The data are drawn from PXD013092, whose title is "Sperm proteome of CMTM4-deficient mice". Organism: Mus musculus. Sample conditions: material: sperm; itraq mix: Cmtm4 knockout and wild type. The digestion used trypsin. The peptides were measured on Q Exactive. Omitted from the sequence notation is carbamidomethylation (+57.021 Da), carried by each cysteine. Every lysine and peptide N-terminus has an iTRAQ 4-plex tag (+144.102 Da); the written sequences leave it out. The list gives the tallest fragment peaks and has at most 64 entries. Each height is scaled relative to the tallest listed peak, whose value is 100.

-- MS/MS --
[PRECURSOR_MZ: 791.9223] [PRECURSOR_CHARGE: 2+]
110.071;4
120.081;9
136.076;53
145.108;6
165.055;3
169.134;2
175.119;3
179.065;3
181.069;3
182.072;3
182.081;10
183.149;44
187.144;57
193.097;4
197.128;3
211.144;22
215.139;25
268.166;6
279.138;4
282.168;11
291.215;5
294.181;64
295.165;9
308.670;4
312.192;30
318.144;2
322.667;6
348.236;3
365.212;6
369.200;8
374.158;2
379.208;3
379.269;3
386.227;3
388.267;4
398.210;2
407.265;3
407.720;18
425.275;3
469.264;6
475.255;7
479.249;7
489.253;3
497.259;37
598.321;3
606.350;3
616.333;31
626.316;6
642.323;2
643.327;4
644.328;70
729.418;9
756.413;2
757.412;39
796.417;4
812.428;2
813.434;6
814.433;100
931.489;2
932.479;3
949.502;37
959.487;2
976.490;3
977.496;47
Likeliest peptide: HSQFIGYPITLY
Match confidence: very high, 99%
Elemental formula: C74[13C]3H111N16[15N]O19
Error: -0.8 ppm
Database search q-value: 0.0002
Organism: Mus musculus
Measured neutral mass: 1581.830 Da
Termini: one end was not made by the enzyme
Order not shown by the fragments: P8-T10
Ion assignments: 814.433 is b6, 644.328 is b4, 294.181 is internal-PIT-H2O, 187.144 is internal-IT-CO, 136.076 is imm(Y), 977.496 is b7, 183.149 is internal-PI-CO, 757.412 is b5, 949.502 is a7, 497.259 is b3, 616.333 is a4, 312.192 is internal-PIT, 215.139 is internal-IT, 211.144 is internal-PI, 407.720 is b6++, 282.168 is b1, 182.081 is y1, 295.165 is y2, 120.081 is imm(F), 729.418 is a5, 369.200 is b2, 479.249 is b3-H2O, 475.255 is internal-YPIT, 145.108 is whole tag, 469.264 is a3, 626.316 is b4-H2O, 796.417 is b6-H2O, 110.071 is imm(H), 197.128 is internal-IT-H2O, 489.253 is b7++, 425.275 is internal-PITL, 606.350 is y5, 959.487 is b7-H2O, 318.144 is internal-GYP